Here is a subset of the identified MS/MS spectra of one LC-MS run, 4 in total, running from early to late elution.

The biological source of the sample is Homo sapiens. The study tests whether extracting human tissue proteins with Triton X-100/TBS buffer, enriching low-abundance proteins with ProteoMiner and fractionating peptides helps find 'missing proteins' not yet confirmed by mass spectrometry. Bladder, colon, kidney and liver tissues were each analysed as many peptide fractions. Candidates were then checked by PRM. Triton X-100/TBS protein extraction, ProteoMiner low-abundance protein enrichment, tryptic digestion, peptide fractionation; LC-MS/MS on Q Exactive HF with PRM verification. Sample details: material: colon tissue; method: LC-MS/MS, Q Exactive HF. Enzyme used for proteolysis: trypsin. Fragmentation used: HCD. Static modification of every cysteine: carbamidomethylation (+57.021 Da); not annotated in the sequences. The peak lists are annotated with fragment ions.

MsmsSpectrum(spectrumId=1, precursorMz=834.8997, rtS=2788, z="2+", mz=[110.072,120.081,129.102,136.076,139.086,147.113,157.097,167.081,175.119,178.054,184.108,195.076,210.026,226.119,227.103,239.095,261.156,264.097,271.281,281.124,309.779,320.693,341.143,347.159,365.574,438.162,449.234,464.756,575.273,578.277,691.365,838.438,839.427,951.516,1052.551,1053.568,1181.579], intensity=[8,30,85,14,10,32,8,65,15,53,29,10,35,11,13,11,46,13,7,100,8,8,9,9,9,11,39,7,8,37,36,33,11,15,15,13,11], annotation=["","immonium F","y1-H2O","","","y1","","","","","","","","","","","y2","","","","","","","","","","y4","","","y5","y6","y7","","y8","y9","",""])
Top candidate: (ac)-M(ox)SPNETLFLESTNK - 90%
Mods: acetylation on the N-terminus and oxidation on M1 | Neutral mass: 1667.785 Da

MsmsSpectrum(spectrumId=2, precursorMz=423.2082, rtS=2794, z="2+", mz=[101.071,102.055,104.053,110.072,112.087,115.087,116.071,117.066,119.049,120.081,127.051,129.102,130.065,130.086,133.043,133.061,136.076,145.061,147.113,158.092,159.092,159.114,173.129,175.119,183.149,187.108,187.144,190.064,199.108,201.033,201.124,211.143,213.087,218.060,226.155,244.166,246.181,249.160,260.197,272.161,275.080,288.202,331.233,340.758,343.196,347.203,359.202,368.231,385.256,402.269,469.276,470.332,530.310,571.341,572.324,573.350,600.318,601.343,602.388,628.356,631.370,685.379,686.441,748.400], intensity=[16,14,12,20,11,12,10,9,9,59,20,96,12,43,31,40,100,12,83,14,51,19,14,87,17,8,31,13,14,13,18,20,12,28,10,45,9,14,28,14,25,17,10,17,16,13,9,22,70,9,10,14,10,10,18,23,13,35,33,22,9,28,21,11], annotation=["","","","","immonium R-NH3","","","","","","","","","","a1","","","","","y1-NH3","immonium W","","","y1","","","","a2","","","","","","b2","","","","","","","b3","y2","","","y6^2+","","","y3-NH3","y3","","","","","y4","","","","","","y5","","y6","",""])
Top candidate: CGGWPLR - 99%
Mods: only the fixed ones | Neutral mass: 844.402 Da

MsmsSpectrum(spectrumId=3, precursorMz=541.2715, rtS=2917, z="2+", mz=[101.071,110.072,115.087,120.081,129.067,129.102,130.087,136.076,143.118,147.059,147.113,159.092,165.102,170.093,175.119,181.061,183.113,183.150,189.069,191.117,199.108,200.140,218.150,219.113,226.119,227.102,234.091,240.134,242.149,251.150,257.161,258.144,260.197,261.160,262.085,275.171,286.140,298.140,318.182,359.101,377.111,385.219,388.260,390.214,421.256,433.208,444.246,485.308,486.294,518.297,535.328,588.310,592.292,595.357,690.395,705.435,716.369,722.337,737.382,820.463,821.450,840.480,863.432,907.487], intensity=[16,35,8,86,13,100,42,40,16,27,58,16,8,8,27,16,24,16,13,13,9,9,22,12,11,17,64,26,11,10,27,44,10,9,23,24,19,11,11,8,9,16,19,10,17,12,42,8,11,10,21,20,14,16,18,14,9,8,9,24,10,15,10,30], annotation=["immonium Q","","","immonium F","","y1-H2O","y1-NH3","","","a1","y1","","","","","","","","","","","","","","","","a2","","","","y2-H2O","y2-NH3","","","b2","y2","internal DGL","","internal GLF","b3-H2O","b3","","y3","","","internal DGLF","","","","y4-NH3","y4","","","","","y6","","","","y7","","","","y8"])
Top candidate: (carb)-MSDGLFLQK - 99%
Mods: carbamylation on the N-terminus | From protein: Isocitrate dehydrogenase [NAD] subunit alpha, mitochondrial (IDH3A, P50213) | Protein positions: 206-214 | Neutral mass: 1080.528 Da

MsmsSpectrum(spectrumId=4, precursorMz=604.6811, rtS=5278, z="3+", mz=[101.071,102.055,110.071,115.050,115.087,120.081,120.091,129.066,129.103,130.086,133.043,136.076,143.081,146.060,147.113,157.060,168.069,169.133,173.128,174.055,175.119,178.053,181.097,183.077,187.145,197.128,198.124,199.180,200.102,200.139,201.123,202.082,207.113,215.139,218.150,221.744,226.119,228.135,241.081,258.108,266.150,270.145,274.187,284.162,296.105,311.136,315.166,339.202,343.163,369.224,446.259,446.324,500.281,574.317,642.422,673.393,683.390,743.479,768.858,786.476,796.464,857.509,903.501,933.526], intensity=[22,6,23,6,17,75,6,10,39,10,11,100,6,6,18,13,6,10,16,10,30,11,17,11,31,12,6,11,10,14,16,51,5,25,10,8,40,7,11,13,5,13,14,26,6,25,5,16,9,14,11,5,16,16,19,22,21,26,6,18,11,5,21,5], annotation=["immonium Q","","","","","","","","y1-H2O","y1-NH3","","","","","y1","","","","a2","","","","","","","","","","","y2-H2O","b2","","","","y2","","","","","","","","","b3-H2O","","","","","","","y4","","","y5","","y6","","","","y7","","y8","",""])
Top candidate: ISTLPQLNSALVQDLAK selected as M+1 - 90%
Mods: none | From protein: G2/mitotic-specific cyclin-B1 (CCNB1, P14635) | Protein positions: 412-428 | Neutral mass: 1811.021 Da (M+1 peak)